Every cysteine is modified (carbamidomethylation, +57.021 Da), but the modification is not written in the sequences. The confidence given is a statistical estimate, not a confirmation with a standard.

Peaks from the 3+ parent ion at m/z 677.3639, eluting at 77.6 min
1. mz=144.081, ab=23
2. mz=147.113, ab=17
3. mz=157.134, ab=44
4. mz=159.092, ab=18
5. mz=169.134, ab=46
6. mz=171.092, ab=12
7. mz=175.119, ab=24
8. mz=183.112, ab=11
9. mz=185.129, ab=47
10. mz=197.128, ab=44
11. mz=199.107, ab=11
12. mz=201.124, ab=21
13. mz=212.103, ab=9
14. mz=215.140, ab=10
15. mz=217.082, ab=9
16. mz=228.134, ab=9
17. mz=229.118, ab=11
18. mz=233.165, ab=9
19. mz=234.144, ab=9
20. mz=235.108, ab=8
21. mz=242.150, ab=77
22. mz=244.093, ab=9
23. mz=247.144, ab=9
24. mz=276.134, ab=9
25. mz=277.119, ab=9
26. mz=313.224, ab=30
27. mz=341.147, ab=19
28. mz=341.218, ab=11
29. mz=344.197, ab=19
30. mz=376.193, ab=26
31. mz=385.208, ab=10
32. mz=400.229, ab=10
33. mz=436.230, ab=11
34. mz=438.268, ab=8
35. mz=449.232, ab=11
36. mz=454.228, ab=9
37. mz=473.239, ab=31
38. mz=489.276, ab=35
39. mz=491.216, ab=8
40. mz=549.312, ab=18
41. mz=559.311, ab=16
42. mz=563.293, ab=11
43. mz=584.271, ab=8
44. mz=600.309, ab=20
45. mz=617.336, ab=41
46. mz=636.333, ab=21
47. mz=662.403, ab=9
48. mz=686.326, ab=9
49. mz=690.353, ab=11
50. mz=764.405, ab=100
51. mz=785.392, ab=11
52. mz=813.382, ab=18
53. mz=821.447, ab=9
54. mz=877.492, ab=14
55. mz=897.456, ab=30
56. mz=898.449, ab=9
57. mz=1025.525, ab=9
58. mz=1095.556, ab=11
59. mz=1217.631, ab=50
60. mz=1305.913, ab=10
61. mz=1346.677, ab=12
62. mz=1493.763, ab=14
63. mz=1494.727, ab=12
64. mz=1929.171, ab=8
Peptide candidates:
- ALGVPVFEPNEIFQLSNR (secure)
Chemical formula: C93H144N24O27; Matched intensity: 64%; Bonds covered: 12 of 17; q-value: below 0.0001; Residues the ladder does not order: A1-L2, V6-F7, P9-E11, S16-N17
Assignments: a2+ at 157.134; int(VP-CO) at 169.134; y1+ at 175.119; int(LS-H2O) at 183.112; b2+ at 185.129; int(VP) at 197.128; int(LS) at 201.124; int(PN) at 212.103; b3+ at 242.150; int(NE) at 244.093; int(VF) at 247.144; int(FQ) at 276.134; int(FE) at 277.119; a4+ at 313.224; int(EPN) at 341.147; b4+ at 341.218; int(PVF) at 344.197; y3+ at 376.193; b5+ at 438.268; int(PNEI) at 454.228; int(PVFE) at 473.239; y4+ at 489.276; y5-NH3+ at 600.309; y5+ at 617.336; y6+ at 764.405; y7+ at 877.492; y10+ at 1217.631; y11+ at 1346.677

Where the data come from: Cleavage enzyme: trypsin. Fragmentation: HCD.